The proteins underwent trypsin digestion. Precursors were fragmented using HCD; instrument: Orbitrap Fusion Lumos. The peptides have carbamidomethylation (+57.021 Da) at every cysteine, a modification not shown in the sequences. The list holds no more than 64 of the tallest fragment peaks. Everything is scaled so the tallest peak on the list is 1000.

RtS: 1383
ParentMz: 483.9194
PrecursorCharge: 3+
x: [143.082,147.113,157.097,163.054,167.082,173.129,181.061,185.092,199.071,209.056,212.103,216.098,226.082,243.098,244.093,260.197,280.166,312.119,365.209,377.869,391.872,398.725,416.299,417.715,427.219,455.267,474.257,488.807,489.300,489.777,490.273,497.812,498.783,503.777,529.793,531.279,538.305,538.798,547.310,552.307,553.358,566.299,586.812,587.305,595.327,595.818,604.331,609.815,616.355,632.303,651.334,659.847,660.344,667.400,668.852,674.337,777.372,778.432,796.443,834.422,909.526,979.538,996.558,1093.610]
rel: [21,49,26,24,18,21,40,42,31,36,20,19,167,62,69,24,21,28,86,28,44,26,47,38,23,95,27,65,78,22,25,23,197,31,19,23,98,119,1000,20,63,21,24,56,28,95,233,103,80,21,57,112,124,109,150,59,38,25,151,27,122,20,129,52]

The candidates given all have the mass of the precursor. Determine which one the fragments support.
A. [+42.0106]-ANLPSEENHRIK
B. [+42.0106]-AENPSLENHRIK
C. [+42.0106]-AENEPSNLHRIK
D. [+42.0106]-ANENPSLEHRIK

Candidate B: [+42.0106]-AENPSLENHRIK. Matched ions (b and y): 8 for A, 16 for B, 9 for C and 7 for D.

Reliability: almost certain
What each peak is: 147.113 is y1, 157.097 is int PS-CO, 167.082 is int PS-H2O, 185.092 is int PS, 212.103 is int NP, 216.098 is int EN-CO, 226.082 is int EN-H2O, 243.098 is b2, 244.093 is int EN, 260.197 is y2, 365.209 is y9^3, 398.725 is y6^2, 416.299 is y3, 427.219 is int PSLE, 455.267 is y7^2, 489.777 is y8-H2O^2, 490.273 is y8-NH3^2, 498.783 is y8^2, 538.305 is y9-H2O^2, 538.798 is y9-NH3^2, 547.310 is y9^2, 553.358 is y4, 595.327 is y10-H2O^2, 595.818 is y10-NH3^2, 604.331 is y10^2, 659.847 is y11-H2O^2, 660.344 is y11-NH3^2, 667.400 is y5, 668.852 is y11^2, 778.432 is y6-H2O, 796.443 is y6, 909.526 is y7, 979.538 is y8-NH3, 996.558 is y8, 1093.610 is y9